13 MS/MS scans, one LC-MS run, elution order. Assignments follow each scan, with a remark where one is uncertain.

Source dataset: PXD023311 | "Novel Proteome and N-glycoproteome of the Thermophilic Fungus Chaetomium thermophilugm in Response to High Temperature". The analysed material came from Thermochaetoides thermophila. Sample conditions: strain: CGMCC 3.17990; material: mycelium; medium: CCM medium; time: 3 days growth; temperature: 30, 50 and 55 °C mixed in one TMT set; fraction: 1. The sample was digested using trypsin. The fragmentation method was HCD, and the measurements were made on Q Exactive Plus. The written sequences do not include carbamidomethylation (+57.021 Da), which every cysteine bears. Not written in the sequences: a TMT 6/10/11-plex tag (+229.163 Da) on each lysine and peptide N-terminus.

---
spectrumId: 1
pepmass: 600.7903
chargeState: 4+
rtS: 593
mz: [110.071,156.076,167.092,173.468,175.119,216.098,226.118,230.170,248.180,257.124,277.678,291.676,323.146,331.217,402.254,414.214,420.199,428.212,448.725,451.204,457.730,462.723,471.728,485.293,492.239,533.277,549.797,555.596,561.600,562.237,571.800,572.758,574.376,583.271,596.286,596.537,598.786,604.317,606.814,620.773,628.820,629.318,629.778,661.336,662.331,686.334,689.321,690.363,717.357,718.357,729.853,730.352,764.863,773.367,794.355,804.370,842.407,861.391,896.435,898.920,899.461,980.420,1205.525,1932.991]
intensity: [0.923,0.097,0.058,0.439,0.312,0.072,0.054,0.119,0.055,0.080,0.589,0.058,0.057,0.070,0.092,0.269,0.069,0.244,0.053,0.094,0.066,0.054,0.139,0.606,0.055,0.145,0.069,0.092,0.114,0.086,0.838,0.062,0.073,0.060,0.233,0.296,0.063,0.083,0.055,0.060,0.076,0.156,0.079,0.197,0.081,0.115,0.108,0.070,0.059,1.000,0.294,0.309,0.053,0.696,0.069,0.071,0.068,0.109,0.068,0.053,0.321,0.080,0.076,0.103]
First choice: ESSAGGHSSNN[Deamidated]SRPISPSAGDR
Conf.: medium
Not ruled out: ESSAGGHSSN[Deamidated]NSRPISPSAGDR [very low]
Protein match: Putative GTP binding protein (CTHT_0001700, G0RZ49)
Residues: 306-327
Peak annotations for the first candidate:
mz,ion
175.119,y1 +R
689.321,y7
899.461,y9 +PI
571.800,y11^2+ +SR
629.318,y12^2+ +N[Deamidated]
686.334,y13^2+ +N
729.853,y14^2+ +S
773.367,y15^2+ +S
561.600,y16^3+ +H
898.920,y18^2+ +GG
533.277,b3 +ESS
604.317,b4 +A
661.336,b5 +G
718.357,b6 +G
428.212,b7^2+ +H
471.728,b8^2+ +S
629.778,b11^2+ +SNN[Deamidated]
462.723,b8-H2O^2+
620.773,b11-H2O^2+
331.217,a1
690.363,a6
596.286,p-H2O^4+
596.537,p-NH3^4+
216.098,SAG internal
323.146,AGGH internal
110.071,imm(H)
230.170,whole tag
730.352,y14^2+ iso1

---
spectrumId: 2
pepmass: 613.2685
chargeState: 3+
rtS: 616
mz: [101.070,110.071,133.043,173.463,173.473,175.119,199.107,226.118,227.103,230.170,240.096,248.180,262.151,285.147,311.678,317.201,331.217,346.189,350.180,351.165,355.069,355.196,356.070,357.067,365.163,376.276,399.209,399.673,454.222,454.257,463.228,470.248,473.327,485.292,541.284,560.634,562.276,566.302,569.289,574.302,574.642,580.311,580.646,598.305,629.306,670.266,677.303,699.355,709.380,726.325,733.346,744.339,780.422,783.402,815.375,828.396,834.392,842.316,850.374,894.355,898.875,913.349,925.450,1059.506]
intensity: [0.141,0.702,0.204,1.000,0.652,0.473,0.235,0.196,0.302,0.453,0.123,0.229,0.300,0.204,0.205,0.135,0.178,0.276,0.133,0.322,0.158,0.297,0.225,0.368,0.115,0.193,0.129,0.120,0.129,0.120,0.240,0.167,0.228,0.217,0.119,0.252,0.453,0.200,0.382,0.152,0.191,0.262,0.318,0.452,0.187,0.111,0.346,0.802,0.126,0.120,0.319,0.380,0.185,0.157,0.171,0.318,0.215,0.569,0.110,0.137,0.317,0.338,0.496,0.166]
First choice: SS[Phospho]GEGDAPETGAAHSR
Conf.: fairly high
Not ruled out: S[Phospho]SGEGDAPETGAAHSR [very low]
Bond coverage: 12 of 15
Protein match: Uncharacterized protein (CTHT_0053670, G0SBI2)
Residues: 128-143
Peak annotations for the first candidate:
mz,ion
175.119,y1 +R
262.151,y2 +S
399.209,y3 +H
470.248,y4 +A
541.284,y5 +A
598.305,y6 +G
699.355,y7 +T
350.180,y7^2+
828.396,y8 +E
925.450,y9 +P
463.228,y9^2+
317.201,b1 +S
670.266,b4 +S[Phospho]GE
842.316,b6 +GD
913.349,b7 +A
454.222,y9-H2O^2+
629.306,b5-H3PO4
744.339,b6-H3PO4
815.375,b7-H3PO4
110.071,imm(H)
230.170,whole tag

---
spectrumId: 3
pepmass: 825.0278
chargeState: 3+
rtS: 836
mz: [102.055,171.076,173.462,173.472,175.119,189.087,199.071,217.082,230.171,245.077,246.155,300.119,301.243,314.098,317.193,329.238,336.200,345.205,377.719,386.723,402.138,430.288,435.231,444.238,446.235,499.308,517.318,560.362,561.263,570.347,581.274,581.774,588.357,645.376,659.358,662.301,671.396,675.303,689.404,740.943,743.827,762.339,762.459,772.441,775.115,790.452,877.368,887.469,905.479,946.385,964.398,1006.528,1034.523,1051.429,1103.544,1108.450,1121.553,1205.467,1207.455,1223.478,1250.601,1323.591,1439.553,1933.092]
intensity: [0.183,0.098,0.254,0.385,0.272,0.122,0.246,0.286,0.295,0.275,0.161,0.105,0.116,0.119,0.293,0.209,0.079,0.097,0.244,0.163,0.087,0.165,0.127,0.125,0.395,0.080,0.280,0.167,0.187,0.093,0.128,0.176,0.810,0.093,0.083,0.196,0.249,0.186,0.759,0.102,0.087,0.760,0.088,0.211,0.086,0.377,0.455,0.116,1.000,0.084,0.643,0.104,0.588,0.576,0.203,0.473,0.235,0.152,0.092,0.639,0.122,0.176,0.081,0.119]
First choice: VTSATTDESEN[Deamidated]GSSDSNDEAAR
Conf.: fairly high
Bond coverage: 21 of 21
Protein match: P-type Na(+) transporter (CTHT_0030720, G0S451)
Residues: 635-656
Peak annotations:
mz,ion
175.119,y1 +R
246.155,y2 +A
317.193,y3 +A
446.235,y4 +E
561.263,y5 +D
675.303,y6 +N
762.339,y7 +S
877.368,y8 +D
964.398,y9 +S
1051.429,y10 +S
1108.450,y11 +G
1223.478,y12 +N[Deamidated]
1439.553,y14 +SE
329.238,b1 +V
430.288,b2 +T
517.318,b3 +S
588.357,b4 +A
689.404,b5 +T
790.452,b6 +T
905.479,b7 +D
1034.523,b8 +E
1121.553,b9 +S
1250.601,b10 +E
946.385,y9-H2O
1205.467,y12-H2O
499.308,b3-H2O
570.347,b4-H2O
671.396,b5-H2O
772.441,b6-H2O
887.469,b7-H2O
1103.544,b9-H2O
301.243,a1
560.362,a4
762.459,a6
1006.528,a8
171.076,TS-H2O internal
189.087,TS internal
199.071,TD-H2O internal
217.082,TD internal
245.077,DE internal
102.055,imm(E)
230.171,whole tag

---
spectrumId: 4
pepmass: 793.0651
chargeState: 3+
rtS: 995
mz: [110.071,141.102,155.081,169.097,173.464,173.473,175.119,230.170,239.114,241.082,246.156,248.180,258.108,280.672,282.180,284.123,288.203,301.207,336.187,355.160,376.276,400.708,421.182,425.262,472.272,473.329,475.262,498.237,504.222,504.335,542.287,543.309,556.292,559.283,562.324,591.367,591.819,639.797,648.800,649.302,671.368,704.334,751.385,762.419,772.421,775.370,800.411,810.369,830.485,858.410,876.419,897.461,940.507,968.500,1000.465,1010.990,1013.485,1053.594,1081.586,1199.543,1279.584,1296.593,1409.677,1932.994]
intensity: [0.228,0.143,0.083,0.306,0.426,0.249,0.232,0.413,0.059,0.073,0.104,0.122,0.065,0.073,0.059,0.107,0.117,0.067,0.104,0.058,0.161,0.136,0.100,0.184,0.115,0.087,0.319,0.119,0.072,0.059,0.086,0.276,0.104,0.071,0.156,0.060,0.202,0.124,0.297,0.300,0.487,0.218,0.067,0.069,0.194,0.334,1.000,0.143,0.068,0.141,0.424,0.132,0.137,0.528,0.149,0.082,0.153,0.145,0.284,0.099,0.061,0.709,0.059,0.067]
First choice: QGQQGDEQDQNQQEKR picked at isotope +3
Conf.: very low
Peak annotations:
mz,ion
175.119,y1 +R
543.309,b3 +QGQ
671.368,b4 +Q
1000.465,y15-NH3^2+
230.170,whole tag

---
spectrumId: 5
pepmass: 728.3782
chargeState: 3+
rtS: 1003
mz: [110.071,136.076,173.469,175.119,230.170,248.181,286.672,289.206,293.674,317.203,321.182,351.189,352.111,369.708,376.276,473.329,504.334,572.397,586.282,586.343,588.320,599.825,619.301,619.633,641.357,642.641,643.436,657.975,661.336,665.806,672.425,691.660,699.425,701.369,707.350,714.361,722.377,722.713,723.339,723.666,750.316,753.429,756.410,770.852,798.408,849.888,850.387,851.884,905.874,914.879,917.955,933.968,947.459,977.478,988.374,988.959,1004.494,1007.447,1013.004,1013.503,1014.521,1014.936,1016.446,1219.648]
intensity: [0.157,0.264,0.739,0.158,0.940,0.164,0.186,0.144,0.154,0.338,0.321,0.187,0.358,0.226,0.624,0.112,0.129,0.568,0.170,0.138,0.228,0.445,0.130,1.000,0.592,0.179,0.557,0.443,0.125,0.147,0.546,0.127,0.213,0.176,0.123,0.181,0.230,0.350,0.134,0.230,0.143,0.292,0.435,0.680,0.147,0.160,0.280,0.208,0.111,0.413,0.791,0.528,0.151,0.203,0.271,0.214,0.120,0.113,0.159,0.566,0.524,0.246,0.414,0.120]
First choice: SPSSPAPSSSTSTDAPVK + a sodium ion in place of a proton (+21.982 Da) (site open)
Conf.: low
Peak annotations:
mz,ion
376.276,y1 +K
572.397,y3 +PV
643.436,y4 +A
714.361,y12^2+
798.408,y14^2+ +PA
933.968,y17^2+ +PSS
317.203,b1 +S
588.320,b4 +PSS
756.410,b6 +PA
289.206,a1
722.377,p-H2O^3+
230.170,whole tag
722.713,p-H2O^3+ iso1

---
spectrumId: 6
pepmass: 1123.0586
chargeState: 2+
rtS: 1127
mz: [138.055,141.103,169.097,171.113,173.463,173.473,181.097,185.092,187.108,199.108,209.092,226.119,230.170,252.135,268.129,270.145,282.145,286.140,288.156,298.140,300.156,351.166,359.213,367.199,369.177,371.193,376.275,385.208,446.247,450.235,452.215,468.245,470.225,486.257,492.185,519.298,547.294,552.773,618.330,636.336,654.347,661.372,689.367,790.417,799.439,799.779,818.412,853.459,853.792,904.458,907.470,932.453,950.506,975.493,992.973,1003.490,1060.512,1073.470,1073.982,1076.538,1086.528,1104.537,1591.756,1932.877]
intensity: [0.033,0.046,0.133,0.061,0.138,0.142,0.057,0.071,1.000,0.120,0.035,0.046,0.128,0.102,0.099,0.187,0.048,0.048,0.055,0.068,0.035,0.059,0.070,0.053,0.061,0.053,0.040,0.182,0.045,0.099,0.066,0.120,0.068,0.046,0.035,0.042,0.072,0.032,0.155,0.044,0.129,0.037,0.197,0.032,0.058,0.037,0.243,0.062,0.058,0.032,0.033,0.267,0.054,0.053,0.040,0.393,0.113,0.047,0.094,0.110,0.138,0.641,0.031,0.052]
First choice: ESTAAENATPSTTTPATPTPA
Conf.: high
Bond coverage: 14 of 20
Protein match: RNA polymerase II degradation factor 1 (CTHT_0035110, G0S6P4)
Residues: 206-226
Peak annotations:
mz,ion
187.108,y2 +PA
288.156,y3 +T
385.208,y4 +P
486.257,y5 +T
654.347,y7 +PA
359.213,b1 +E
446.247,b2 +S
547.294,b3 +T
618.330,b4 +A
689.367,b5 +A
818.412,b6 +E
932.453,b7 +N
1003.490,b8 +A
1104.537,b9 +T
1591.756,b14
169.097,y2-H2O
270.145,y3-H2O
367.199,y4-H2O
468.245,y5-H2O
636.336,y7-H2O
1086.528,b9-H2O
519.298,a3
661.372,a5
790.417,a6
904.458,a7
975.493,a8
1076.538,a9
171.113,TP-CO internal
181.097,TP-H2O internal
185.092,PS internal
199.108,TP internal
268.129,TPS-H2O internal
282.145,TTP-H2O internal
286.140,TPS internal
300.156,TTP internal
371.193,TTPA internal
230.170,whole tag

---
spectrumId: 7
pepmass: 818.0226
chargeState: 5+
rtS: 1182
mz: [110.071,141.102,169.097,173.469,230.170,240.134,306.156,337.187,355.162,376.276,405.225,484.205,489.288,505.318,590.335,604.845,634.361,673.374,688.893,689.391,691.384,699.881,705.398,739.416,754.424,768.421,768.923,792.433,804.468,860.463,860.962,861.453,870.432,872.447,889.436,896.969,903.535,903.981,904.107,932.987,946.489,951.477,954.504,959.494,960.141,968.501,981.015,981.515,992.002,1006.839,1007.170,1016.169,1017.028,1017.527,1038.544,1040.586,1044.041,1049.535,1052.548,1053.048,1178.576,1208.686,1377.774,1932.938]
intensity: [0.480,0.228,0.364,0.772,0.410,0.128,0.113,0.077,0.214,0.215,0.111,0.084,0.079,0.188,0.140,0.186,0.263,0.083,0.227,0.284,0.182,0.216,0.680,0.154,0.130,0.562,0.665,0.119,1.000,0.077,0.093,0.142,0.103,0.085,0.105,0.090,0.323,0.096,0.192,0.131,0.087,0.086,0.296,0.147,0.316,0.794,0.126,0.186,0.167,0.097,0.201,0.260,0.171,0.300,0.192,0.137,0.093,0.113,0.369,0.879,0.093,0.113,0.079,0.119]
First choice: SATTTTQEEKPSSEPAPAADETPAPAHVVAEEK and a sodium ion in place of a proton (+21.982 Da), position not fixed by the fragments
Conf.: fairly high
Protein match: Uncharacterized protein (CTHT_0052820, G0SDS5)
Residues: 246-278
Peak annotations:
mz,ion
376.276,y1 +K
505.318,y2 +E
634.361,y3 +E
705.398,y4 +A
804.468,y5 +V
903.535,y6 +V
1040.586,y7 +H
1208.686,y9 +PA
604.845,y9^2+
688.893,y11^2+ +PA
739.416,y12^2+ +T
872.447,y14^2+ +DE[Cation:Na]
992.002,y17^2+ +PAA
489.288,b3 +SAT
590.335,b4 +T
691.384,b5 +T
792.433,b6 +T
1049.535,b8 +QE
1178.576,b9 +E
768.421,b10^2+ +K
860.463,b12^2+ +PS
903.981,b13^2+ +S
968.501,b14^2+ +E
1017.028,b15^2+ +P
1052.548,b16^2+ +A
673.374,b5-H2O
959.494,b14-H2O^2+
1044.041,b16-NH3^2+
141.102,PA-CO internal
169.097,PA internal
240.134,APA internal
306.156,PAH internal
337.187,PAPA internal
355.162,PAAD internal
405.225,PAHV internal
110.071,imm(H)
230.170,whole tag
689.391,y11^2+ iso1
768.923,b10^2+ iso1
860.962,b12^2+ iso1
1017.527,b15^2+ iso1
1053.048,b16^2+ iso1

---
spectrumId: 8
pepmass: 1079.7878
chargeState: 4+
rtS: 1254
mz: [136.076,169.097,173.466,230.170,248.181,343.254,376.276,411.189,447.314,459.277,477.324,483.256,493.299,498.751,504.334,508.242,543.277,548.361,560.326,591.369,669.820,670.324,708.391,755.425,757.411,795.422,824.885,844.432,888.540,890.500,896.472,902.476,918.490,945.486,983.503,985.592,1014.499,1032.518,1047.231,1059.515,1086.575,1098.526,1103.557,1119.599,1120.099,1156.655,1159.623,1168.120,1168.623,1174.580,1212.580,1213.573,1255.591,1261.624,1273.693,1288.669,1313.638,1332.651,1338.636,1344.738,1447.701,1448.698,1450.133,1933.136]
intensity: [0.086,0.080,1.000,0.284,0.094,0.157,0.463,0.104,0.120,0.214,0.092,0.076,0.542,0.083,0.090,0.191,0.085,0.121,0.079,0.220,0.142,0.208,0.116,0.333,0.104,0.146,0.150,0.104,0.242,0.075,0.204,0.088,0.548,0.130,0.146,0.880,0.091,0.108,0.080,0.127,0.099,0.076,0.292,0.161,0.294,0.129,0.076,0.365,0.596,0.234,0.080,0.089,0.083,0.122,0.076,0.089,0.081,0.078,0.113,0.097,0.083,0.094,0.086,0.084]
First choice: QTPSNSTSAASADNSSASSPPPSEPSTVVTSGNPPTVNTK picked at isotope +1
Conf.: fairly high
Bond coverage: 19 of 39
Protein match: DUF7624 domain-containing protein (CTHT_0058270, G0SCS6)
Residues: 134-173
Peak annotations:
mz,ion
376.276,y1 +K
477.324,y2 +T
591.369,y3 +N
888.540,y6 +PTV
985.592,y7 +P
493.299,y7^2+
1156.655,y9 +GN
1344.738,y11 +TS
1119.599,y20^2+
1168.120,y21^2+ +P
459.277,b2 +QT
757.411,b5 +PSN
844.432,b6 +S
945.486,b7 +T
1032.518,b8 +S
1103.557,b9 +A
1174.580,b10 +A
1261.624,b11 +S
1332.651,b12 +A
1447.701,b13 +D
1159.623,y21-NH3^2+
1014.499,b8-H2O
411.189,PPSE internal
508.242,PPPSE internal
230.170,whole tag
1120.099,y20^2+ iso1
1168.623,y21^2+ iso1
1448.698,b13 iso1

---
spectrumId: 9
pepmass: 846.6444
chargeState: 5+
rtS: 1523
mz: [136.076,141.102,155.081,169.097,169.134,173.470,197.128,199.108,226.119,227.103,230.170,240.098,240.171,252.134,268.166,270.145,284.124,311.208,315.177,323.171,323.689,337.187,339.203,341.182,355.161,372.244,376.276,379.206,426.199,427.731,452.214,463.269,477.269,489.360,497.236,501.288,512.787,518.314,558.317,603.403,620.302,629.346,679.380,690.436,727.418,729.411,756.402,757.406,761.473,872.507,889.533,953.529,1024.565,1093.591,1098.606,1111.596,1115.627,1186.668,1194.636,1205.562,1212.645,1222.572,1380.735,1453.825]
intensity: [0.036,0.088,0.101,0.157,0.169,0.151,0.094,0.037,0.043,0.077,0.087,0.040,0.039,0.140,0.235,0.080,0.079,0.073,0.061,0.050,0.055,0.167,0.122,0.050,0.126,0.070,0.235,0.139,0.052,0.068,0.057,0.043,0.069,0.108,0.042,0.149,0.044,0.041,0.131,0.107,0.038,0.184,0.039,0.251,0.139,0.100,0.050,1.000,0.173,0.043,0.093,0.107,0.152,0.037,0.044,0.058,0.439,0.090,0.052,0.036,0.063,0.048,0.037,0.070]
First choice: AAEQQPVASTPAPAPADVNSNSTPATAPGLAPEQASNLK picked at isotope +2
Conf.: low
Not ruled out: AAEQQPVASTPAPAPADVN[Deamidated]SNSTPATAPGLAPEQASNLK picked at isotope +1 [very low]; AAEQQPVASTPAPAPADVNSN[Deamidated]STPATAPGLAPEQASNLK picked at isotope +1 [very low]
Protein match: Putative RNA polymerase II transcription factor (CTHT_0043170, G0SAR0)
Residues: 907-945
Peak annotations for the first candidate:
mz,ion
376.276,y1 +K
489.360,y2 +L
603.403,y3 +N
690.436,y4 +S
761.473,y5 +A
889.533,y6 +Q
1115.627,y8 +PE
558.317,y8^2+
1186.668,y9 +A
1453.825,y12 +PGL
727.418,y12^2+
372.244,b2 +AA
501.288,b3 +E
629.346,b4 +Q
757.406,b5 +Q
953.529,b7 +PV
1024.565,b8 +A
1111.596,b9 +S
1212.645,b10 +T
1380.735,b12 +PA
872.507,y6-NH3
1098.606,y8-NH3
1093.591,b9-H2O
1194.636,b10-H2O
729.411,a5
141.102,PA-CO internal
155.081,PG internal
169.097,PA internal
169.134,PV-CO internal
197.128,PV internal
199.108,TP internal
226.119,QP internal
227.103,PE internal
252.134,TPA-H2O internal
268.166,PVA internal
270.145,TPA internal
284.124,PAD internal
337.187,PAPA internal
339.203,APGL internal
341.182,PATA internal
355.161,PEQ internal
426.199,APEQ internal
452.214,PAPAD internal
497.236,PADVN internal
230.170,whole tag

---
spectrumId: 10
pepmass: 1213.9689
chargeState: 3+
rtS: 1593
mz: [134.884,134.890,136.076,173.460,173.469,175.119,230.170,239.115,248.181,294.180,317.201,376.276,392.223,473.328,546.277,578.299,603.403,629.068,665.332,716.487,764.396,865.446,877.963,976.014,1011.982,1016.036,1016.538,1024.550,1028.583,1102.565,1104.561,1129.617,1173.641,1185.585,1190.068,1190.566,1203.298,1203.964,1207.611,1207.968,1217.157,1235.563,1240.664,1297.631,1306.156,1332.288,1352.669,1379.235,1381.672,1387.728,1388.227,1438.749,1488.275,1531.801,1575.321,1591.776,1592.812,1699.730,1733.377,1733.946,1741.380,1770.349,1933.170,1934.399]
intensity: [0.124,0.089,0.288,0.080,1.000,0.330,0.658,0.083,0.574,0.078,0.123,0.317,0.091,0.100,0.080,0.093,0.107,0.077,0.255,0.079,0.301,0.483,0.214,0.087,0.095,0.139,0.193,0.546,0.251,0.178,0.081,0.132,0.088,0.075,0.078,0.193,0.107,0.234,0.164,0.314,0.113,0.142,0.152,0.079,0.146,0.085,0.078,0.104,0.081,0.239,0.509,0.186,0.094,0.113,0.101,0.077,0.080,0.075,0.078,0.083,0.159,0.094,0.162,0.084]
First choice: SSSSSVTPSSASSPLPPVPSSSRPDLLNQSALNR picked at isotope +1
Conf.: fairly high
Bond coverage: 13 of 33
Protein match: Uncharacterized protein (CTHT_0070030, G0SHH4)
Residues: 217-250
Peak annotations:
mz,ion
175.119,y1 +R
1028.583,y9
1240.664,y11 +PD
877.963,y16^2+
976.014,y18^2+ +PV
1024.550,y19^2+ +P
1129.617,y21^2+ +PL
1387.728,y27^2+
317.201,b1 +S
578.299,b4 +SSS
665.332,b5 +S
764.396,b6 +V
865.446,b7 +T
1207.611,b11
1381.672,b13 +SS
1306.156,b25^2+
1016.036,y19-NH3^2+
1297.631,b25-NH3^2+
1207.968,p-NH3^3+
294.180,PPV internal
230.170,whole tag
1016.538,y19-NH3^2+ iso1
1388.227,y27^2+ iso1

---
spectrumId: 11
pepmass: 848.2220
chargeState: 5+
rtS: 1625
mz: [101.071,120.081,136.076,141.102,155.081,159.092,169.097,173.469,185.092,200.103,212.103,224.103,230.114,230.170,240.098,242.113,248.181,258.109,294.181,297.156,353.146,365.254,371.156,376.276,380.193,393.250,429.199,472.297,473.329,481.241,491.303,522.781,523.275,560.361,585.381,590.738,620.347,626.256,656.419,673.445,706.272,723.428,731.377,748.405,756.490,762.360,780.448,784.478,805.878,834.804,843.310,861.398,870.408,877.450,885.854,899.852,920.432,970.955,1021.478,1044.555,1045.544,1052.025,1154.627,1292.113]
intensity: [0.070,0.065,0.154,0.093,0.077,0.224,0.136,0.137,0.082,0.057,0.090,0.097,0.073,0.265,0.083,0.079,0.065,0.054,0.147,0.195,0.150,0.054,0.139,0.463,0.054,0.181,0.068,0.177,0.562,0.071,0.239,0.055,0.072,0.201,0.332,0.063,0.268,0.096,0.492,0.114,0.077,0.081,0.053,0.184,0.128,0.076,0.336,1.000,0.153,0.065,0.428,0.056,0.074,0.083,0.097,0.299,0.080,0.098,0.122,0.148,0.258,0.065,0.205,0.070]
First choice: VVEVSELELVEWYEPGTHPHRWPTEEAGQ[Deamidated]DEK picked at isotope +2
Conf.: very low
Not ruled out: VVEVSELELVEWYEPGTHPHRWPTEEAGQDEK picked at isotope +3 [very low]
Peak annotations for the first candidate:
mz,ion
376.276,y1 +K
620.347,y3 +DE
877.450,y6 +AGQ[Deamidated]
656.419,b4
731.377,y4-H2O
136.076,imm(Y)
159.092,imm(W)
230.170,whole tag

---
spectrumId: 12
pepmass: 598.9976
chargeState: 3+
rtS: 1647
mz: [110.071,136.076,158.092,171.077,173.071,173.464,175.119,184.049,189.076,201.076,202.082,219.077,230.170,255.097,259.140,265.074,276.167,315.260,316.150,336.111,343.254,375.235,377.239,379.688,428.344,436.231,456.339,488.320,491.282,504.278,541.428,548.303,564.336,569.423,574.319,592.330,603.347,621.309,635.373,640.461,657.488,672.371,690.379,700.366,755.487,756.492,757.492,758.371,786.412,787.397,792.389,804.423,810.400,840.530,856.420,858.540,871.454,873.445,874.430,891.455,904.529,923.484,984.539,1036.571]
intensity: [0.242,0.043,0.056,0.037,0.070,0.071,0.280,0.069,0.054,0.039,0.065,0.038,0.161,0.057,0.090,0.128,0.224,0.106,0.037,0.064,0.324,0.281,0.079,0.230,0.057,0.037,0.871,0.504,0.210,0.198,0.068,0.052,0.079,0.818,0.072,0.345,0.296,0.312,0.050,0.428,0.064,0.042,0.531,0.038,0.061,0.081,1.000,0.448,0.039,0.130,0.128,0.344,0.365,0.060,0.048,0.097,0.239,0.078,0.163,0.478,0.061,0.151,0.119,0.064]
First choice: IIIAN[Deamidated]M[Oxidation]SNSDLVTR picked at isotope +2
Conf.: fairly high
Bond coverage: 13 of 13
Protein match: Pyrroloquinoline quinone-dependent pyranose dehydrogenase beta-propeller domain-containing protein (CTHT_0064430, G0SEP0)
Residues: 138-151
Peak annotations:
mz,ion
175.119,y1 +R
276.167,y2 +T
375.235,y3 +V
488.320,y4 +L
603.347,y5 +D
690.379,y6 +S
804.423,y7 +N
891.455,y8 +S
343.254,b1 +I
456.339,b2 +I
569.423,b3 +I
640.461,b4 +A
755.487,b5 +N[Deamidated]
158.092,y1-NH3
259.140,y2-NH3
672.371,y6-H2O
786.412,y7-H2O
787.397,y7-NH3
873.445,y8-H2O
874.430,y8-NH3
315.260,a1
428.344,a2
541.428,a3
592.330,p-H2O^3+
202.082,SN internal
316.150,SDL internal
230.170,whole tag
756.492,b5 iso1
757.492,b5 iso2

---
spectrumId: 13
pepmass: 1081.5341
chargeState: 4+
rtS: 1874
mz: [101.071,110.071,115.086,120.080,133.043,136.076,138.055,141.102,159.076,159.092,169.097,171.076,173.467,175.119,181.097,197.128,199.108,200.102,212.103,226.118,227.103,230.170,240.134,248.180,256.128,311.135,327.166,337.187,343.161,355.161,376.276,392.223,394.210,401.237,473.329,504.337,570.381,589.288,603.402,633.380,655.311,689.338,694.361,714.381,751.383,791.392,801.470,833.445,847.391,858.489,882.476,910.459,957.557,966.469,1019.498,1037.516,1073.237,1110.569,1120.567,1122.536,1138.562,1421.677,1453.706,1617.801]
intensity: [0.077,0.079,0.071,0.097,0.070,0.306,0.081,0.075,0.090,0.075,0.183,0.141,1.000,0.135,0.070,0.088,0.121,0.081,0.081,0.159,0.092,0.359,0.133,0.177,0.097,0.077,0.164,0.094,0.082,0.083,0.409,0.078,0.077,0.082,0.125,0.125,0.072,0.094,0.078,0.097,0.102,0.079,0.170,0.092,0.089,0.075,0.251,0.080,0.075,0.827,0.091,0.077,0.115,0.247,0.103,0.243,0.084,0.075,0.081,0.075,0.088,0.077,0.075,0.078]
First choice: TFTN[Deamidated]GSQATGTSAAN[Deamidated]GQPTGAVNDLIGLDM[Oxidation]NNVGPAEQK
Conf.: low
Not ruled out: TFTN[Deamidated]GSQATGTSAANGQPTGAVNDLIGLDM[Oxidation]NNVGPAEQK picked at isotope +1 [very low]; TFTN[Deamidated]GSQATGTSAANGQPTGAVN[Deamidated]DLIGLDM[Oxidation]NNVGPAEQK [very low]
Peak annotations for the first candidate:
mz,ion
376.276,y1 +K
504.337,y2 +Q
633.380,y3 +E
801.470,y5 +PA
401.237,y5^2+
858.489,y6 +G
957.557,y7 +V
1617.801,y13
694.361,b4
751.383,b5 +G
966.469,b7 +SQ
1037.516,b8 +A
1138.562,b9 +T
1019.498,b8-H2O
1120.567,b9-H2O
1110.569,a9
226.118,GPA internal
256.128,PTG internal
327.166,QPT internal
343.161,NDL internal
355.161,GPAE internal
101.071,imm(Q)
120.080,imm(F)
230.170,whole tag